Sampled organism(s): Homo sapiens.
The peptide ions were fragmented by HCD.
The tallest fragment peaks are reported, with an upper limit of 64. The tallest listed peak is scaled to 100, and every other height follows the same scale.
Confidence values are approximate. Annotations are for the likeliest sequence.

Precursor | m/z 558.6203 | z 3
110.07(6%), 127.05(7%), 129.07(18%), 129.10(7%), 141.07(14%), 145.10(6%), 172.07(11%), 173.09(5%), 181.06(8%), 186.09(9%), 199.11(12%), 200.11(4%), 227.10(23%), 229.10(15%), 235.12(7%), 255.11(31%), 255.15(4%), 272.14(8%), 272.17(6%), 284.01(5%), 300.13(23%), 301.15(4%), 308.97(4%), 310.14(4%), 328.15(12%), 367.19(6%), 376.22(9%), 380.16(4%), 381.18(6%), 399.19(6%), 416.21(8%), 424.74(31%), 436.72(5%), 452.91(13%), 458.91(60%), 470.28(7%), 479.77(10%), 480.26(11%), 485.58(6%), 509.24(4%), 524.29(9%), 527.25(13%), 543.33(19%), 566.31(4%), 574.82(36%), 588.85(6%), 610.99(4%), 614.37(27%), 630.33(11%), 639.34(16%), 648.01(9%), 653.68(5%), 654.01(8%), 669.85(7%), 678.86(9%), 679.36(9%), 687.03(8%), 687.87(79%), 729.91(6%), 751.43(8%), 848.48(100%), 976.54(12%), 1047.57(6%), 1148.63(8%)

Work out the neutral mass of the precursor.
That works out to 1672.839 Da: (m/z − 1.00728) × 3.

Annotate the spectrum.
imm. H (110.07), b2 (129.07), int TA-CO (145.10), int GN (172.07), int TA (173.09), b3 (186.09), int PE-CO (199.11), int AQ (200.11), int PE (227.10), int GGN (229.10), int PH (235.12), y2-NH3 (255.15), a4 (272.14), y2 (272.17), b4 (300.13), int TAQ (301.15), int PET-H2O (310.14), int PET (328.15), y7^2 (376.22), b5-NH3 (380.16), int PETA (399.19), y8^2 (424.74), y9-H2O^2 (479.77), y9-NH3^2 (480.26), y10^2 (524.29), int PETAQ (527.25), y5 (543.33), y11-NH3^2 (566.31), y11^2 (574.82), y6 (614.37), y12-H2O^2 (630.33), y12^2 (639.34), y13-H2O^2 (678.86), y13-NH3^2 (679.36), y13^2 (687.87), y7 (751.43), y8 (848.48), y9 (976.54), y10 (1047.57), y11 (1148.63)

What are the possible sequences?
AGGNPETAQPHAGTLPR
Assignment confidence: 0.99
Next best: none found

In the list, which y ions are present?
y2, y5, y6, y7, y8, y9, y10, y11, y12 and y13.

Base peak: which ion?
m/z 848.48 corresponds to y8, i.e. the last 8 residues (PHAGTLPR), charge 1+.

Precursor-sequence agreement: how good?
Since the calculated m/z is 558.6167, the error works out to +6.5 ppm.